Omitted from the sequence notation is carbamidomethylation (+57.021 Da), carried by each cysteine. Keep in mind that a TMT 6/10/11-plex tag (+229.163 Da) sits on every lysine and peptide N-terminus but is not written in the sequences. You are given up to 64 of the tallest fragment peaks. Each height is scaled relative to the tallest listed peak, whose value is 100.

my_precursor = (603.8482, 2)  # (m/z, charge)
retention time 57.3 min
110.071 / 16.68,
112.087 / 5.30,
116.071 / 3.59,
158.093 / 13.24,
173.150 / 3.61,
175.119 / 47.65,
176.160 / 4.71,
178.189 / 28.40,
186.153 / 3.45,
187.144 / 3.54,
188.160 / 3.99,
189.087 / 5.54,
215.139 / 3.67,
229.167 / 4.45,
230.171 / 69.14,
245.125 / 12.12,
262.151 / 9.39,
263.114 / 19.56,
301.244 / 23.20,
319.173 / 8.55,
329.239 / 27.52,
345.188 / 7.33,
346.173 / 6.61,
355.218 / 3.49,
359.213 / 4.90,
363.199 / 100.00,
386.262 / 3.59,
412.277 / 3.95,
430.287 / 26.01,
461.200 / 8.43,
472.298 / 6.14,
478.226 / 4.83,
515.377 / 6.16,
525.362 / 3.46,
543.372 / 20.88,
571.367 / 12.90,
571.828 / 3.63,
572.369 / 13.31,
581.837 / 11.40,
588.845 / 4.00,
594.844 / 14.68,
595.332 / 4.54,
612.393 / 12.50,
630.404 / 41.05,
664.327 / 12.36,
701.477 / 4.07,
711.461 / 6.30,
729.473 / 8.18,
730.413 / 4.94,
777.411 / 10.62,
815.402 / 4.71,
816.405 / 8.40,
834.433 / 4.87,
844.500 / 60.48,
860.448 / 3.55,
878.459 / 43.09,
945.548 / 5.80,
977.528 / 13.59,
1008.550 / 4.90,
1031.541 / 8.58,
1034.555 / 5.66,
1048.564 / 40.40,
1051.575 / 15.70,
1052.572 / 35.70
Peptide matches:
- VTISVDTSR | near certain, 99%
Modified residues: only the fixed ones
Monoisotopic mass: 1205.6819 Da
Precursor error: -0.0 ppm
Explained intensity: 67%
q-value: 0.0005
Protein's organism: Homo sapiens
Measured neutral mass: 1205.682 Da
Order not fixed by the main ion series: none
Annotation:
175.119 → y1
262.151 → y2
363.199 → y3
478.226 → y4
664.327 → y6
777.411 → y7
878.459 → y8
329.239 → b1
430.287 → b2
543.372 → b3
630.404 → b4
729.473 → b5
844.500 → b6
945.548 → b7
158.093 → y1-NH3
245.125 → y2-NH3
345.188 → y3-H2O
346.173 → y3-NH3
461.200 → y4-NH3
860.448 → y8-H2O
412.277 → b2-H2O
525.362 → b3-H2O
612.393 → b4-H2O
711.461 → b5-H2O
301.244 → a1
515.377 → a3
701.477 → a5
594.844 → parent-H2O(2+)
595.332 → parent-NH3(2+)
187.144 → internal-TI-CO
189.087 → internal-TS
215.139 → internal-TI
112.087 → R-NH3 immonium
230.171 → cleaved tag

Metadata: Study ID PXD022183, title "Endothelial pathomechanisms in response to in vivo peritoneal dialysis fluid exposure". The sample material stems from Homo sapiens. Micro-dissected arteriolar rings lysed in urea/thiourea/CHAPS buffer, FASP tryptic digestion, TMT 10-plex labelling, pooled, high-pH reverse-phase offline fractionation, low-pH nano-LC-MS/MS with data-dependent top-15 HCD on Orbitrap. Proteins were digested with trypsin. Fragmentation: HCD; instrument: Q Exactive.